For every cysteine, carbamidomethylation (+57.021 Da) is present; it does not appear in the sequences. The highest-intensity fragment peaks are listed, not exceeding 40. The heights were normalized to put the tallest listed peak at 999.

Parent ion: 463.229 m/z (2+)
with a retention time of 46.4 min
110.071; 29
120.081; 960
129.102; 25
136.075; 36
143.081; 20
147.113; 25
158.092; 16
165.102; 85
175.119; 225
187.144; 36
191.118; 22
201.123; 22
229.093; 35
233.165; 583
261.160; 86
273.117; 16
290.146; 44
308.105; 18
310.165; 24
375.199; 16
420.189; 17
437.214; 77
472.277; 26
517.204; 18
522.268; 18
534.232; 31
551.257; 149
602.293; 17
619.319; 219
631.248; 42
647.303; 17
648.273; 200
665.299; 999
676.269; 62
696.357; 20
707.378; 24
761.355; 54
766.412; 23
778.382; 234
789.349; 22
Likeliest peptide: FLNNFDR
Reliability: secure, 99%
Other possibilities: n/a
PTMs: none | Backbone bonds with an ion: 6 of 6 | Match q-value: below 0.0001 | From protein: 1,4-alpha-glucan-branching enzyme (GBE1, Q04446) | Protein positions: 579-585 | Protein's organism: Homo sapiens | Residues the ladder does not order: none
Peak annotations:
175.119: y1
290.146: y2
437.214: y3
551.257: y4
665.299: y5
778.382: y6
261.160: b2
375.199: b3
158.092: y1-NH3
273.117: y2-NH3
420.189: y3-NH3
534.232: y4-NH3
648.273: y5-NH3
761.355: y6-NH3
233.165: a2
229.093: internal-NN
120.081: immonium F

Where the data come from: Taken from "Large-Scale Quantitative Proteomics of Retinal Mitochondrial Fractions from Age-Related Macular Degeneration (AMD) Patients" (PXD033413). Sample organism: Homo sapiens. Experimental condition: material: retinal pigment epithelium, organelle-enriched fraction; clinical group: no AMD (Minnesota Grading System stage 1). enzyme=trypsin. The experiment used Orbitrap Fusion Lumos as its mass spectrometer.